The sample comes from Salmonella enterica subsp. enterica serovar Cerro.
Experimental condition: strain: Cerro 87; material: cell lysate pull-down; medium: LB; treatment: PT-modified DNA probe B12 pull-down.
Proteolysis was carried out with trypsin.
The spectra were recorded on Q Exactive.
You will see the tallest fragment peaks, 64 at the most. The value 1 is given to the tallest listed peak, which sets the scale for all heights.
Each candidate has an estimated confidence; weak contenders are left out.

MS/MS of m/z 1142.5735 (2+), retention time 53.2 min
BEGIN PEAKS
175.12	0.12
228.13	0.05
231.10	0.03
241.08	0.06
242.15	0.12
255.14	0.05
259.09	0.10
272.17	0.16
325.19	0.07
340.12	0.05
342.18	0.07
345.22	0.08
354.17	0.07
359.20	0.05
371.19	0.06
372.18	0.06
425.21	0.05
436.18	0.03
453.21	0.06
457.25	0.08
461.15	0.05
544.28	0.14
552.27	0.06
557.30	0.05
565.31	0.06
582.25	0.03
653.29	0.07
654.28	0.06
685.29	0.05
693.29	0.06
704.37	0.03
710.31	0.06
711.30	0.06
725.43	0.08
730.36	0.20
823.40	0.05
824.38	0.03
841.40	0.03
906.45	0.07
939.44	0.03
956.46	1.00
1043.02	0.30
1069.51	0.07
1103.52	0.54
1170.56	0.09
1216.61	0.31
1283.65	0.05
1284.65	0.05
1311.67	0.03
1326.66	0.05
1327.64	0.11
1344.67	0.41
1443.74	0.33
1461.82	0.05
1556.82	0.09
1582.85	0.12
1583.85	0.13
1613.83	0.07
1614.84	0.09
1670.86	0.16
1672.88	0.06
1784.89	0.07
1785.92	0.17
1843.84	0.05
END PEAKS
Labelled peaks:
mz,ion
175.12,y_1 +R
272.17,y_2 +P
457.25,y_4 +GQ
544.28,y_5 +S
730.36,y_6 +W
956.46,y_8 +PE
1103.52,y_9 +F
1216.61,y_10 +L
1344.67,y_11 +Q
1443.74,y_12 +V
1556.82,y_13 +L
1613.83,y_14 +G
1670.86,y_15 +G
1784.89,y_16 +N
259.09,b_2 +EE
372.18,b_3 +L
841.40,b_8
255.14,y_2-NH3
939.44,y_8-NH3
1326.66,y_11-H2O
1327.64,y_11-NH3
241.08,b_2-H2O
354.17,b_3-H2O
653.29,b_6-H2O
654.28,b_6-NH3
710.31,b_7-H2O
823.40,b_8-H2O
824.38,b_8-NH3
1311.67,b_12-NH3
231.10,a_2
228.13,int. VQ
242.15,int. LQ
342.18,int. NGGL
371.19,int. ELQ
685.29,int. PEWSGQ
1614.84,y_14 13C
Matches:
#1 EELQNGGLVQLFPEWSGQPR: 0.65
#2 EELQNGGLVQIFPEWSGQPR: 0.35
Leucine and isoleucine cannot be told apart here.